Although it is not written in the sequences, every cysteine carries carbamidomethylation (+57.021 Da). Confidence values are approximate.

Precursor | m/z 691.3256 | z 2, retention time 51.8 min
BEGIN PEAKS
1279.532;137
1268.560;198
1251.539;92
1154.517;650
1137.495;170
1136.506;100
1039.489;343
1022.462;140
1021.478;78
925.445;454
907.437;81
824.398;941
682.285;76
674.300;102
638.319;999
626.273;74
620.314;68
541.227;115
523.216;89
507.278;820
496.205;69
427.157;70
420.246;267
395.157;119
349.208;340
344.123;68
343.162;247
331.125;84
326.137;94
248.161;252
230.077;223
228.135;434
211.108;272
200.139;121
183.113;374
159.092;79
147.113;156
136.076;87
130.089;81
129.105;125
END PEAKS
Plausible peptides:
  LNDNTWMSATTK, probability 99%
PTMs: none; Chemical formula: C58H92N16O21S; Error: +1.7 ppm; Share of listed intensity explained: 87%; Bond coverage: 11 of 11; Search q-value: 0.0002; Residues the ladder does not order: none
Fragment annotation: y1-NH3 130.09; y1 147.11; W immonium 159.09; a2 200.14; b2-NH3 211.11; b2 228.14; internal-ND 230.08; y2 248.16; b3-NH3 326.14; internal-DNT 331.13; b3 343.16; internal-NDN 344.12; y3 349.21; y4 420.25; y5 507.28; b5-NH3 541.23; y6-H2O 620.31; y11-NH3^2+ 626.27; y6 638.32; y7 824.40; y8-H2O 907.44; y8 925.45; y9-H2O 1021.48; y9-NH3 1022.46; y9 1039.49; y10-H2O 1136.51; y10-NH3 1137.50; y10 1154.52; y11-NH3 1251.54; y11 1268.56

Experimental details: The specimen is from Segatella baroniae B14. Prevotella bryantii B14 was grown anaerobically with or without monensin (ethanol vehicle control) and sampled over 72 h for label-free proteomics. The design compares monensin-treated and control cultures across time points, with triplicate cultures. The sample: strain: B14; material: cells; medium: M2-B. The peptides result from digestion with trypsin. How were the spectra acquired? On Q Exactive HF, using HCD.